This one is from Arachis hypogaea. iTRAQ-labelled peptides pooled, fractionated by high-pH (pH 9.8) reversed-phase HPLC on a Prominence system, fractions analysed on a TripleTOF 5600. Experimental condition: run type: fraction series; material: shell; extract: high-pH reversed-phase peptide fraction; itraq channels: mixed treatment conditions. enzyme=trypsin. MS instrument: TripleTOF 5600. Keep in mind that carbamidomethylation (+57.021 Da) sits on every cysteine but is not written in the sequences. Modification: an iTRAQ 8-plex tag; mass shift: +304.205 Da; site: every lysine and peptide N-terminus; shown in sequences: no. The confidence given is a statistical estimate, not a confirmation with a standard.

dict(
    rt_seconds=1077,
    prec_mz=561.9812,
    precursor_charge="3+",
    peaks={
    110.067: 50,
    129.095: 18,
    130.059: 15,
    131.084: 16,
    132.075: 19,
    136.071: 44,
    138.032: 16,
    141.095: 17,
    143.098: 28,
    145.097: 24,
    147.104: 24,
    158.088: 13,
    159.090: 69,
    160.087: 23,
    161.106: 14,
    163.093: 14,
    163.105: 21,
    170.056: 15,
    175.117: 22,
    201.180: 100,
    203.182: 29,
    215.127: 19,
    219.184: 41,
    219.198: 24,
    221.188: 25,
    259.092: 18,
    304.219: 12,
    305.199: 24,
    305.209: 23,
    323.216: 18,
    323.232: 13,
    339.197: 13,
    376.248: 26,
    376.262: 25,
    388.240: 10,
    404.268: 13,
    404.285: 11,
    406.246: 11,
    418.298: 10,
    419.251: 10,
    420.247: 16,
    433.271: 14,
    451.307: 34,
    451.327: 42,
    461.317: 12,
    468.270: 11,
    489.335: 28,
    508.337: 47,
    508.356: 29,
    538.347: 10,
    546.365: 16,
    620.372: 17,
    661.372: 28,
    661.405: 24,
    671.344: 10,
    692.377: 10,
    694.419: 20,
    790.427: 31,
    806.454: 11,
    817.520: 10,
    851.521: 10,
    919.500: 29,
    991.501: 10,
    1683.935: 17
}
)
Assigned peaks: 159.090 immonium W | 339.197 y3-NH3++ | 376.248 b1 | 451.327 y1 | 489.335 b2 | 508.337 y2 | 546.365 b3 | 661.372 b4 | 694.419 y3 | 790.427 b5
ID: ALGDEEAWGK (firm, 99%)
PTMs: only the fixed ones; Elemental formula: C61[13C]14H118N18[15N]2O23; Monoisotopic mass: 1682.9089 Da; Error: +7.6 ppm; Bond coverage: 8 of 9; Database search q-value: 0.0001; Precursor neutral mass: 1682.922 Da; Residues whose order the peaks leave open: E6-A7